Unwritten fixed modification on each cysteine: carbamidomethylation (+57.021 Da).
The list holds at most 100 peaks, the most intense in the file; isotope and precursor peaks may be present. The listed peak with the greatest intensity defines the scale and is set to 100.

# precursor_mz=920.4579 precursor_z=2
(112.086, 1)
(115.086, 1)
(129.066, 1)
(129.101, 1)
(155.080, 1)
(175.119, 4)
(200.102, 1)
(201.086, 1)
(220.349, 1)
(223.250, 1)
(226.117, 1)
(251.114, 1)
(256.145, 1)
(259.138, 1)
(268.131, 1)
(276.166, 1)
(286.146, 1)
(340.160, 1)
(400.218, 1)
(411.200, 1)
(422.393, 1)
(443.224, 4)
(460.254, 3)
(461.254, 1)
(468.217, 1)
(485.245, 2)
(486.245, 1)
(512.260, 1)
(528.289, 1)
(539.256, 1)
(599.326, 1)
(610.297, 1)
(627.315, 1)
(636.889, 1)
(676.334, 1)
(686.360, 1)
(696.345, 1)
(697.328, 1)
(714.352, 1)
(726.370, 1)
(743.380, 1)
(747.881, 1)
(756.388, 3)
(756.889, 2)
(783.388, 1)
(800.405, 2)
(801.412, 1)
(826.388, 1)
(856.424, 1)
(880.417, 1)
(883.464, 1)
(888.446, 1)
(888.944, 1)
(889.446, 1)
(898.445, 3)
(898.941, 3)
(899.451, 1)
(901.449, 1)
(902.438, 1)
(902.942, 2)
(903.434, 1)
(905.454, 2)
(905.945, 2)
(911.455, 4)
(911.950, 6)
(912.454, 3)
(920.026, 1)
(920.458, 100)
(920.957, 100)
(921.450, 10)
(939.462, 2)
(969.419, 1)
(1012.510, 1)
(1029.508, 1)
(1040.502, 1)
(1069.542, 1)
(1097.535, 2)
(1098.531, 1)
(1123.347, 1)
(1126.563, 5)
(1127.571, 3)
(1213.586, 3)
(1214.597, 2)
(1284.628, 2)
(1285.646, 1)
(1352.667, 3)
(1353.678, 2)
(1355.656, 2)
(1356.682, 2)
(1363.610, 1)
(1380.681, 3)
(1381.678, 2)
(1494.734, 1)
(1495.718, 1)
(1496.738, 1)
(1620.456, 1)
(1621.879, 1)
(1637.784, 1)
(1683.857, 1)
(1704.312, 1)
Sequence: GAAERAASPQTGPWPSTR
Assignment confidence: high
Mods: none; Molecular formula: C78H122N26O26; Calculated monoisotopic mass: 1838.9024 Da; Precursor mass error: -0.6 ppm; Explained intensity: 85%; Precursor neutral mass: 1838.901 Da
Marked peaks:
immonium R-NH3	112.09
b2	129.07
GP internal	155.08
y1	175.12
b3	200.10
AE internal	201.09
PQ internal	226.12
y2-NH3	259.14
y2	276.17
y4-NH3	443.22
y4	460.25
y4 iso1	461.25
b5-NH3	468.22
b5	485.25
b5 iso1	486.25
b6-NH3	539.26
a7	599.33
b7-NH3	610.30
b7	627.32
a8	686.36
b8-H2O	696.35
b8-NH3	697.33
b8	714.35
y6	743.38
y14-NH3++	747.88
y14++	756.39
y14++ iso1	756.89
y7-NH3	783.39
y7	800.41
y7 iso1	801.41
y16++	856.42
y8	901.45
precursor-H2O++	911.46
precursor-NH3++	911.95
precursor-NH3++ iso1	912.45
precursor++	920.46
precursor++ iso1	920.96
b10	939.46
a11	1012.51
y9	1029.51
b11	1040.50
a12	1069.54
b12	1097.54
b12 iso1	1098.53
y10	1126.56
y10 iso1	1127.57
y11	1213.59
y11 iso1	1214.60
y12	1284.63
a14	1352.67
a14 iso1	1353.68
y13	1355.66
b14	1380.68
b14 iso1	1381.68
y14-NH3	1494.73

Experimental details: Conditions of this sample: run type: standard. Fragmentation: HCD. Origin: chemical peptide synthesis.